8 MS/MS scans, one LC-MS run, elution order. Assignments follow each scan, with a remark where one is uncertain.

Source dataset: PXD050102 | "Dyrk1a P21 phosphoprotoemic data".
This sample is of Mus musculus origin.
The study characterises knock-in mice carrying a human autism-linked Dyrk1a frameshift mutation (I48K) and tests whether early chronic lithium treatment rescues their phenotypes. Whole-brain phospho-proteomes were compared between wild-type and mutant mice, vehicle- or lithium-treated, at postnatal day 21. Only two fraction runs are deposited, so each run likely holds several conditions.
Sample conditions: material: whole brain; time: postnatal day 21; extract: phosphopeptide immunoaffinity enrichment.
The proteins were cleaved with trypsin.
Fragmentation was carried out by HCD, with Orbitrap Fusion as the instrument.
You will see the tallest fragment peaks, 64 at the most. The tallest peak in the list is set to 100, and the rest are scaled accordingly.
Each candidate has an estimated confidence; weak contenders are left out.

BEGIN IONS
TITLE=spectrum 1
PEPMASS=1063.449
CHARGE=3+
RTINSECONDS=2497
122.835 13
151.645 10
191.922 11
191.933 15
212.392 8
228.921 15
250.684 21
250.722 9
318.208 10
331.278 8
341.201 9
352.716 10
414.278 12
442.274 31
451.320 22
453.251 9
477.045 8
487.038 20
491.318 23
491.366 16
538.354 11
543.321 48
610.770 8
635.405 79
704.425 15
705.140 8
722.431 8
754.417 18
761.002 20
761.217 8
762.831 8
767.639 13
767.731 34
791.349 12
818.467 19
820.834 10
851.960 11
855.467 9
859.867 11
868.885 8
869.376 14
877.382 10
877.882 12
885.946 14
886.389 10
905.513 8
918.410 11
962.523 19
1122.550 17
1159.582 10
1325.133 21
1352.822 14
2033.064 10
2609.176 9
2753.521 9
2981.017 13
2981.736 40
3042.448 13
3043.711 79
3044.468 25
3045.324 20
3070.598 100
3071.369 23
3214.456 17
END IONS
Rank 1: [TMTpro]-HTPNTS[Phospho]DNEGSDTEVC[Carbamidomethyl]GSNS[Phospho]PSK[TMTpro]
Posterior probability: 0.45
Alternatives: [TMTpro]-HTPNTSDNEGS[Phospho]DTEVC[Carbamidomethyl]GSNS[Phospho]PSK[TMTpro] [0.35]; [TMTpro]-HTPNTSDNEGSDT[Phospho]EVC[Carbamidomethyl]GSNS[Phospho]PSK[TMTpro] [0.10]
Positional isomers that this scan does not fully resolve.
Taxon: Mus musculus
Annotated peaks for the leading candidate: y1 +K[TMTpro] at 451.320 | y2 +S at 538.354 | y3 +P at 635.405 | y3^2 at 318.208 | y8^2 at 610.770 | b1 +[TMTpro]-H at 442.274 | b2 +T at 543.321 | b4 +PN at 754.417 | b5 +T at 855.467 | y4-98 at 704.425 | y4-98^2 at 352.716 | y5-98 at 818.467 | y6-98^2 at 453.251 | y7-98 at 962.523 | y8-98 at 1122.550 | b14-98^2 at 886.389 | a1 at 414.278

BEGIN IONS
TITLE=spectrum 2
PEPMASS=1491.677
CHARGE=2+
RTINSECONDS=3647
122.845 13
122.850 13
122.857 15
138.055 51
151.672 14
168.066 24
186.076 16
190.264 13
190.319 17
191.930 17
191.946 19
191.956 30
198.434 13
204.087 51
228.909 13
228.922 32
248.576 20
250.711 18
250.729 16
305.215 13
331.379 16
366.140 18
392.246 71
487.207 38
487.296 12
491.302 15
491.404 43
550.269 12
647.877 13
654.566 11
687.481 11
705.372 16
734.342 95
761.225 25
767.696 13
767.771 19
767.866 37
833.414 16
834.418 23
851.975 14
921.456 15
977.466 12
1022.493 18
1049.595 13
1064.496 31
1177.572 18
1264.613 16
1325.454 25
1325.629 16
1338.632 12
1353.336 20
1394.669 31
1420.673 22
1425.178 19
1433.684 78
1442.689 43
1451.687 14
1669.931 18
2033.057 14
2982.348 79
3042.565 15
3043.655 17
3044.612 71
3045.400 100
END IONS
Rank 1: [TMTpro]-SPSEESTTTTS[Phospho]PESISGSVPSSGSSGR
Posterior probability: 0.80
Alternatives: [TMTpro]-SPSEESTT[Phospho]TTSPESISGSVPSSGSSGR [0.05]
Positional isomers that this scan does not fully resolve.
Taxon: Mus musculus
Annotated peaks for the leading candidate: y8 at 734.342 | y9 +V at 833.414 | y11 +GS at 977.466 | y12 +S at 1064.496 | y13 +I at 1177.572 | y14 +S at 1264.613 | b1 +[TMTpro]-S at 392.246 | b4 +PSE at 705.372 | b5 +E at 834.418 | b6 +S at 921.456 | b7 +T at 1022.493 | b10 +TTT at 1325.629 | b11-98 at 1394.669 | p-98^2 at 1442.689 | p at 2982.348 | whole tag at 305.215

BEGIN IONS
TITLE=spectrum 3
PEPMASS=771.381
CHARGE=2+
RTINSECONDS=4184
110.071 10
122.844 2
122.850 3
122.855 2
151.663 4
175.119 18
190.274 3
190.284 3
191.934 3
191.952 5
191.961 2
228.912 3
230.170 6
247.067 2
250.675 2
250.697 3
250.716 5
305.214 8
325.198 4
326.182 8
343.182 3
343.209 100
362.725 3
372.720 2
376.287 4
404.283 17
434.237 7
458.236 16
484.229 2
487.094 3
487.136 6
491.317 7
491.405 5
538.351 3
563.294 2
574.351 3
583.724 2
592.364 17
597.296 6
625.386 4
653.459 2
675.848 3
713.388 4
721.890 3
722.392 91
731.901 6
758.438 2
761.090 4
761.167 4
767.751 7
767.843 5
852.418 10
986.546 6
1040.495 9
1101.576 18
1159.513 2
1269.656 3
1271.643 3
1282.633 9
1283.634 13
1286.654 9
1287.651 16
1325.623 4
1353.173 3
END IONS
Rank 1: [TMTpro]-VSTPS[Phospho]LDDPAR
Posterior probability: 0.98
Molecular formula: C56[13C]7H106N15[15N]2O25P; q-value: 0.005; Taxon: Mus musculus
Annotated peaks: y1 +R at 175.119 | y3 +PA at 343.209 | y4 +D at 458.236 | b1 +[TMTpro]-V at 404.283 | b2 +S at 491.317 | b3 +T at 592.364 | y3-18 at 325.198 | y3-17 at 326.182 | y8-98 at 852.418 | y10-98 at 1040.495 | b3-18 at 574.351 | b5-98 at 758.438 | b7-98 at 986.546 | b8-98 at 1101.576 | b10-98 at 1269.656 | a1 at 376.287 | p-98^2 at 722.392 | whole tag at 305.214

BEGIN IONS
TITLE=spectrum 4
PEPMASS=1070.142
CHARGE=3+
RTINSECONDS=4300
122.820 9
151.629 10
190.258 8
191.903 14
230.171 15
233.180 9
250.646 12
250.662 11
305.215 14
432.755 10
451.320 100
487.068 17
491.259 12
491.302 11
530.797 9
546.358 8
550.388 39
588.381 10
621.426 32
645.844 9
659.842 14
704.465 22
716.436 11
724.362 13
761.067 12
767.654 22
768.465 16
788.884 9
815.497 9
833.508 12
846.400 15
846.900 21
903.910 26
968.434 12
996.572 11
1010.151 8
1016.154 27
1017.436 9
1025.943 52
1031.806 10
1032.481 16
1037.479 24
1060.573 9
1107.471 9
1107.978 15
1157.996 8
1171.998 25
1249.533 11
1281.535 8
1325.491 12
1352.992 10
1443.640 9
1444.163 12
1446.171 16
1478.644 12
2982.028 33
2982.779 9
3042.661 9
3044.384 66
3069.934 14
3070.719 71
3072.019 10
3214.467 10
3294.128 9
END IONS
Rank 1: [TMTpro]-NRPGYVS[Phospho]EEEEDDEDYEM[Oxidation]AVK[TMTpro]
Posterior probability: 0.99
Molecular formula: C120[13C]14H205N28[15N]4O54PS; Taxon: Mus musculus
Annotated peaks: y1 +K[TMTpro] at 451.320 | y2 +V at 550.388 | y3 +A at 621.426 | y4 +M[Oxidation] at 768.465 | y6 +YE at 1060.573 | y6^2 at 530.797 | y14^2 at 1025.943 | b14^2 at 1017.436 | y4-64 at 704.465 | y5-64 at 833.508 | y6-64 at 996.572 | b9-98^2 at 659.842 | b10-98^2 at 724.362 | b11-98^2 at 788.884 | b12-98^2 at 846.400 | b13-98^2 at 903.910 | b14-98^2 at 968.434 | b16-98^2 at 1107.471 | b17-98^2 at 1171.998 | p-98^3 at 1037.479 | whole tag at 305.215 | b12-98^2+i at 846.900 | b16-98^2+i at 1107.978

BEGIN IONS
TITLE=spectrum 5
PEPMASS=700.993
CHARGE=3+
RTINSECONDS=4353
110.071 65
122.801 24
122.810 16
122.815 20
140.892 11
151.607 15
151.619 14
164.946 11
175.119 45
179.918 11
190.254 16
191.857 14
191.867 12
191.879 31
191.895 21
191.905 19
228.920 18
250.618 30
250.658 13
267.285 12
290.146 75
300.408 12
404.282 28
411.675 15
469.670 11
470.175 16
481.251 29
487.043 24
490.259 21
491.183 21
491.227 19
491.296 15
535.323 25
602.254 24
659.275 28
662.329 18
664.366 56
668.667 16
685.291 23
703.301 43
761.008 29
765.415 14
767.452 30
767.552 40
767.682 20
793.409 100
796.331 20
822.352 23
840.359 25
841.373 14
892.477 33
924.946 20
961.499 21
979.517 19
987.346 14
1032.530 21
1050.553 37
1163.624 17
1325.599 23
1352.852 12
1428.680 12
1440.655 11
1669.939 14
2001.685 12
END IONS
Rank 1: [TMTpro]-VMEEVSAIHTS[Phospho]QDDR
Posterior probability: 0.95
Molecular formula: C77[13C]7H139N22[15N]2O34PS; Taxon: Mus musculus
Annotated peaks: y1 +R at 175.119 | y2 +D at 290.146 | y7^2 at 469.670 | b1 +[TMTpro]-V at 404.282 | b2 +M at 535.323 | b3 +E at 664.366 | b4 +E at 793.409 | b5 +V at 892.477 | b6 +S at 979.517 | b7 +A at 1050.553 | b8 +I at 1163.624 | y5-98 at 602.254 | y6-98 at 703.301 | y7-98 at 840.359 | b6-18 at 961.499 | b7-18 at 1032.530 | a4 at 765.415 | H immonium at 110.071

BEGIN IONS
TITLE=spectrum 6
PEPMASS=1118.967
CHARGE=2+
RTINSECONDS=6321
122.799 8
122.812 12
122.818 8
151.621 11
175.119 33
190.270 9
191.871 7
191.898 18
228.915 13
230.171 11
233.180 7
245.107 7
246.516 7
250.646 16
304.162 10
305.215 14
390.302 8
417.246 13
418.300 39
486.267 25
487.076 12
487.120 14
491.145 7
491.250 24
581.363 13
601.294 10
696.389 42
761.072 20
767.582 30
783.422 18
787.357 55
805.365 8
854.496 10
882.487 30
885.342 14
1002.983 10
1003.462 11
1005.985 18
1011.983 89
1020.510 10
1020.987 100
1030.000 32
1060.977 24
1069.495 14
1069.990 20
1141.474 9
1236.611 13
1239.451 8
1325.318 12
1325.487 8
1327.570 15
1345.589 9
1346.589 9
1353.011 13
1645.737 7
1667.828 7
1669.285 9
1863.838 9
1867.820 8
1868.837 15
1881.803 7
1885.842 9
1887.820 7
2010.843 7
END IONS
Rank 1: [TMTpro]-LYDSVSS[Phospho]TDGEDS[Phospho]LER
Posterior probability: 0.50
Alternatives: [TMTpro]-LYDSVS[Phospho]STDGEDS[Phospho]LER [0.35]; [TMTpro]-LYDSVSST[Phospho]DGEDS[Phospho]LER [0.10]
Positional isomers that this scan does not fully resolve.
Taxon: Mus musculus
Annotated peaks for the leading candidate: y1 +R at 175.119 | y2 +E at 304.162 | y3 +L at 417.246 | y7 at 885.342 | b1 +[TMTpro]-L at 418.300 | b2 +Y at 581.363 | b3 +D at 696.389 | b4 +S at 783.422 | b5 +V at 882.487 | y4-98 at 486.267 | y5-98 at 601.294 | y7-98 at 787.357 | a1 at 390.302 | a5 at 854.496 | whole tag at 305.215

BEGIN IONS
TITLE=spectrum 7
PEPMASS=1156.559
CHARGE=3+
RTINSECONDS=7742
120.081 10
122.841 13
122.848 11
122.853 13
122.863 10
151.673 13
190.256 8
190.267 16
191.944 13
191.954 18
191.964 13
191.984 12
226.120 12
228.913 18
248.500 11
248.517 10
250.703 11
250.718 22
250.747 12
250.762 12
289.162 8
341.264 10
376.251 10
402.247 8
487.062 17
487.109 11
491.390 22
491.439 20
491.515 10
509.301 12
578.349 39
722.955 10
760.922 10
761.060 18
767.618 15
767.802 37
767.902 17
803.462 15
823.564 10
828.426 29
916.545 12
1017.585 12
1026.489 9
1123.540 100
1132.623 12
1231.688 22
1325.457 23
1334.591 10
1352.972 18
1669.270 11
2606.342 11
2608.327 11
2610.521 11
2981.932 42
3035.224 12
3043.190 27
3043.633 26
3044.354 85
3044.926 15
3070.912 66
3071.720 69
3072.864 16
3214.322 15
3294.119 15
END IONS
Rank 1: [TMTpro]-ATTPQLTDVSEDLDQQSLPS[Phospho]EPEEALNR
Posterior probability: 0.90
Molecular formula: C136[13C]7H233N36[15N]2O59P; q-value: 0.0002; Taxon: Mus musculus
Annotated peaks: y2 +NR at 289.162 | y3 +L at 402.247 | y7 at 828.426 | y11 at 1334.591 | b1 +[TMTpro]-A at 376.251 | b3 +TT at 578.349 | b5 +PQ at 803.462 | b6 +L at 916.545 | b7 +T at 1017.585 | b8 +D at 1132.623 | b9 +V at 1231.688 | y9-98 at 1026.489 | y10-98 at 1123.540

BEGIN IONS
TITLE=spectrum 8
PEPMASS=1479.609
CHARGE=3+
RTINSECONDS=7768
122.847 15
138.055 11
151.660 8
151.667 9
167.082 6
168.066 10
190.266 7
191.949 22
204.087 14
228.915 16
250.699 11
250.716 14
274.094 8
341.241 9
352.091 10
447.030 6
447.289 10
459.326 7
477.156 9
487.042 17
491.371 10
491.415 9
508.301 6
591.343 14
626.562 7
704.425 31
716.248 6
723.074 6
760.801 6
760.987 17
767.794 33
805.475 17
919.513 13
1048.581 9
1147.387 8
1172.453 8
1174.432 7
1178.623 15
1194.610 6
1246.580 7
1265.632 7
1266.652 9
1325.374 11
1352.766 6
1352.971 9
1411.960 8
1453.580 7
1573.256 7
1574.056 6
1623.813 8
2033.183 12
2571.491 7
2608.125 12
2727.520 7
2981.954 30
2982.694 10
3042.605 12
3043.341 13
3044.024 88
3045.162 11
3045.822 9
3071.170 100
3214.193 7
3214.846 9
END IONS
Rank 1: [TMTpro]-AASGITNQM[Oxidation]SIDELS[Phospho]PC[Carbamidomethyl]EEEAPSS[Phospho]PAEDEHNQNGNLD
Posterior probability: 0.25
Alternatives: [TMTpro]-AASGITNQM[Oxidation]SIDELSPC[Carbamidomethyl]EEEAPS[Phospho]S[Phospho]PAEDEHNQNGNLD [0.10]; [TMTpro]-AASGITNQM[Oxidation]SIDELS[Phospho]PC[Carbamidomethyl]EEEAPS[Phospho]SPAEDEHNQNGNLD [0.10]; [TMTpro]-AASGITNQM[Oxidation]S[Phospho]IDELSPC[Carbamidomethyl]EEEAPSS[Phospho]PAEDEHNQNGNLD [0.05]
Positional isomers that this scan does not fully resolve.
Annotated peaks for the leading candidate: b2 +[TMTpro]-AA at 447.289 | b4 +SG at 591.343 | b5 +I at 704.425 | b6 +T at 805.475 | b7 +N at 919.513 | b9 +QM[Oxidation] at 1194.610